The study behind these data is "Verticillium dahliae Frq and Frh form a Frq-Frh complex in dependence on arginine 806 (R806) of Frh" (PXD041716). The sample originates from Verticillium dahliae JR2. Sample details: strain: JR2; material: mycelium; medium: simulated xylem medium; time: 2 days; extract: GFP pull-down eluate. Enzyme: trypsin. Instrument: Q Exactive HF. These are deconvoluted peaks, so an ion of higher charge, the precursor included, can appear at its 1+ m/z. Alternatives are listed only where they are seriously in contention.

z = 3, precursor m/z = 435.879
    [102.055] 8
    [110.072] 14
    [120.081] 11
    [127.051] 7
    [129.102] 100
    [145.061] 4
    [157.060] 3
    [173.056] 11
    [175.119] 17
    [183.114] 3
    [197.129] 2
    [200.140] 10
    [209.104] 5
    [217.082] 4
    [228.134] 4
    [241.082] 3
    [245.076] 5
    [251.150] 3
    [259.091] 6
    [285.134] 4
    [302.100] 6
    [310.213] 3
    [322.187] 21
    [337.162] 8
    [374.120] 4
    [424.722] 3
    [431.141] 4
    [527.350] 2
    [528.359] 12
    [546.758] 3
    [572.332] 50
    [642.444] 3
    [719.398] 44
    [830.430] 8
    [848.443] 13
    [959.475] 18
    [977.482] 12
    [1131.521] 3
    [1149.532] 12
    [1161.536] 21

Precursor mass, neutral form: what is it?
That works out to 1304.615 Da: (m/z − 1.00728) × 3.

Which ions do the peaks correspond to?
{"imm. E": 102.055, "imm. H": 110.072, "imm. F": 120.081, "a1": 129.102, "internal-GD-CO": 145.061, "internal-GD": 173.056, "y1": 175.119, "internal-DE-CO": 217.082, "internal-EE-H2O": 241.082, "internal-DE": 245.076, "internal-HL": 251.150, "internal-EE": 259.091, "internal-FH": 285.134, "internal-GDE": 302.100, "y2": 322.187, "internal-DEE": 374.120, "y6++": 424.722, "internal-GDEE": 431.141, "y8++": 546.758, "y4": 572.332, "y5": 719.398, "y6-H2O": 830.430, "y6": 848.443, "y7-H2O": 959.475, "y7": 977.482, "b9": 1131.521, "y9": 1149.532}

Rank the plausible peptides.
[Carbamidomethyl]-VGDEEFHLFR
Reliability: probable

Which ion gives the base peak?
The peak at m/z 129.102 is assigned to a1, which represents the first residue (V), charge 1+, minus CO.